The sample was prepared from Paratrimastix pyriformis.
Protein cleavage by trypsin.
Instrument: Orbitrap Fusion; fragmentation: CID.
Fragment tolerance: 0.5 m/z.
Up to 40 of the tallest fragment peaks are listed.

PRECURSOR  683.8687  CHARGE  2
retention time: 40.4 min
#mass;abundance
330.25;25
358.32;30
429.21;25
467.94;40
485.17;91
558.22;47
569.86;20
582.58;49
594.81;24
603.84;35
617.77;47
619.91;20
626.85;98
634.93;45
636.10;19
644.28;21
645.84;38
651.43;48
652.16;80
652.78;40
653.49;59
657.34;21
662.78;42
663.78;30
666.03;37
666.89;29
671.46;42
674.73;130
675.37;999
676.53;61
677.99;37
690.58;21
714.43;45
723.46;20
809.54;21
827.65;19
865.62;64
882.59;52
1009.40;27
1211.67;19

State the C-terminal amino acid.
Asparagine [N].

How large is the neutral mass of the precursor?
In daltons, 1365.723, from (m/z − 1.00728) × 2.

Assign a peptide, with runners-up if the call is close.
(tmt)-QAERPAPPSAN
Confidence in the match: 99%
Not ruled out: none found

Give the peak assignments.
ion	m/z
a(1)	330.25
b(1)	358.32
b(2)	429.21
y(5)	485.17
b(3)	558.22
y(7)	653.49
precursor-H2O^2+	674.73
b(4)	714.43
y(8)	809.54
b(6)-NH3	865.62
b(6)	882.59

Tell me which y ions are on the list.
y5, y7 and y8.